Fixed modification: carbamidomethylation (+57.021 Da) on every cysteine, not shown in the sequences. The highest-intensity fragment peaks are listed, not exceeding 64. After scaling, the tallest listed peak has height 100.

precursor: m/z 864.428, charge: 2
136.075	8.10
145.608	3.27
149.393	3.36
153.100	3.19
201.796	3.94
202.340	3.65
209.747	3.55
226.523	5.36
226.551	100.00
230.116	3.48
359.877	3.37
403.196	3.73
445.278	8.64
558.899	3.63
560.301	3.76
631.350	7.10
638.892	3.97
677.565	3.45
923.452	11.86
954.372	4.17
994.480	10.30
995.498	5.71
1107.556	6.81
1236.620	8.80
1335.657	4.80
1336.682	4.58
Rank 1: AASYVELAYEADGGAIK, probability 99%
PTMs: none
Formula: C77H118N18O27
Explained intensity: 32%
Bond coverage: 9 of 16
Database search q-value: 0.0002
Protein: 2-isopropylmalate synthase (FOMPIDRAFT_1025911, S8F006)
Location: 747-763
Stretches of unproven order: A1-S3, Y9-E10, G13-K17
What each peak is:
136.075	8.10 Imm-Y
145.608	3.27 unknown
149.393	3.36 unknown
153.100	3.19 unknown
201.796	3.94 unknown
202.340	3.65 unknown
209.747	3.55 unknown
226.523	5.36 unknown
226.551	100.00 unknown
230.116	3.48 b3
359.877	3.37 unknown
403.196	3.73 unknown
445.278	8.64 y5
558.899	3.63 unknown
560.301	3.76 y6
631.350	7.10 y7
638.892	3.97 unknown
677.565	3.45 unknown
923.452	11.86 y9
954.372	4.17 unknown
994.480	10.30 y10
995.498	5.71 unknown
1107.556	6.81 y11
1236.620	8.80 y12
1335.657	4.80 y13
1336.682	4.58 unknown

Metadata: The sample was obtained from Fomitopsis pinicola. Enzyme used for proteolysis: trypsin. The measurements were made on Orbitrap Exploris 480.